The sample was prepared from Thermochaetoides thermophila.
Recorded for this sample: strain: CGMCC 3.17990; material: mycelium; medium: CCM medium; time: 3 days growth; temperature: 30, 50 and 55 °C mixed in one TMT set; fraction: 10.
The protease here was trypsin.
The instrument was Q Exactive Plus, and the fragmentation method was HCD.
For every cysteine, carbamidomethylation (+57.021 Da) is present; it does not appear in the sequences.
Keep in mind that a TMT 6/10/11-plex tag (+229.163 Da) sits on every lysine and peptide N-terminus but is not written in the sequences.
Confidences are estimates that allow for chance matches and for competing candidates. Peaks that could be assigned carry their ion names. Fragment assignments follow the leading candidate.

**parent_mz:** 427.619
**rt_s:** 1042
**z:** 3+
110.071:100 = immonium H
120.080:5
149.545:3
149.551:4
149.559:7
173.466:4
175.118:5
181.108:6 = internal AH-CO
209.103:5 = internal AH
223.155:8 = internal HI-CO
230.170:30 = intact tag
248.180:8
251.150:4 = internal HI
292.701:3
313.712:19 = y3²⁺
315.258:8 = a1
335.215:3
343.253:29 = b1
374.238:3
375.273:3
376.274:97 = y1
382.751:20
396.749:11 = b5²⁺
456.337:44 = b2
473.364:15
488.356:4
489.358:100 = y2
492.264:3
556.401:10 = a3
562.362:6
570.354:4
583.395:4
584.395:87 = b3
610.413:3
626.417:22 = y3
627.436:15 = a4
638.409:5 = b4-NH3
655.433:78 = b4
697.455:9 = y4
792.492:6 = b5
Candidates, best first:
1. LLQAHIK	confident, 99%
Formula: C54[13C]8H107N13[15N]2O13
Theoretical neutral mass: 1279.8382 Da
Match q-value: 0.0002
From protein: Uncharacterized protein (CTHT_0051220, G0SDB8)
Protein positions: 110-116
Organism: Chaetomium thermophilum
Observed mass: 1279.835 Da
Stretches of unproven order: none